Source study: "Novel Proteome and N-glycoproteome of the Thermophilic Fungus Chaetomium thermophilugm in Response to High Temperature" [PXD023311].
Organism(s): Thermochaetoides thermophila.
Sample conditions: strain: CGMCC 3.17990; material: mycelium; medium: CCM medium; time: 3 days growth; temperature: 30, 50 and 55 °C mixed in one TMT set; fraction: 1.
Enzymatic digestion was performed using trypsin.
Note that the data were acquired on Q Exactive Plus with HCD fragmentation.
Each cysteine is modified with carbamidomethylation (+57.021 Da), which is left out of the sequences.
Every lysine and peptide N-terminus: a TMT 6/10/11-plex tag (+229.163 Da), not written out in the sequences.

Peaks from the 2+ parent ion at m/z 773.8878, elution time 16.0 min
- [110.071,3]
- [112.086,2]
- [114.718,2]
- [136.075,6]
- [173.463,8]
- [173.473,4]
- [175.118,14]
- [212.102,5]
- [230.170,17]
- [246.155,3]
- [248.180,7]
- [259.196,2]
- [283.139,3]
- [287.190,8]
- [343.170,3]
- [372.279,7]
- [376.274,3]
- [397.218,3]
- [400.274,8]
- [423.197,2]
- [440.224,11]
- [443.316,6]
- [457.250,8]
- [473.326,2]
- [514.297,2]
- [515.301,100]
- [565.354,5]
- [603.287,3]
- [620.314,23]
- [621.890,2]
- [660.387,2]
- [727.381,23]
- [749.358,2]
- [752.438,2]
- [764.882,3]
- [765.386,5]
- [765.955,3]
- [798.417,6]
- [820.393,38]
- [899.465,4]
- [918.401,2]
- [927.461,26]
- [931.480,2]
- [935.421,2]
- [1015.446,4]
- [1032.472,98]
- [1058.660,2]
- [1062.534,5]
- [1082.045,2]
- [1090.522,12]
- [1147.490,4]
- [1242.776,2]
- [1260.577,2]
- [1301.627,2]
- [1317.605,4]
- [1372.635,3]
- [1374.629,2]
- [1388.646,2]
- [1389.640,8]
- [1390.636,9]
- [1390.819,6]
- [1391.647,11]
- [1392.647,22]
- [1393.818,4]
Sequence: GLDPDAEYPNAR [99%]
Modified residues: only the fixed ones
Monoisotopic mass: 1545.7626 Da
Error: -1.0 ppm
Share of listed intensity explained: 77%
Cleavages seen: 10 of 11
Protein: Transferase-like protein (CTHT_0021630, G0S3K9)
Species: Chaetomium thermophilum
Interpreted peaks: imm. R-NH3 112.086, imm. Y 136.075, y1 175.118, PN internal 212.102, cleaved tag 230.170, y2 246.155, a1 259.196, PNA internal 283.139, b1 287.190, y3-NH3 343.170, a2 372.279, b2 400.274, y4-NH3 440.224, y4 457.250, b3 515.301, y5-NH3 603.287, y5 620.314, b5 727.381, y6 749.358, precursor-H2O^2+ 764.882, precursor-H2O^2+ M+1 765.386, b6 798.417, y7 820.393, a7 899.465, y8-NH3 918.401, b7 927.461, y8 935.421, y9-NH3 1015.446, y9 1032.472, a8 1062.534, b8 1090.522, y10 1147.490, y11 1260.577, b10 1301.627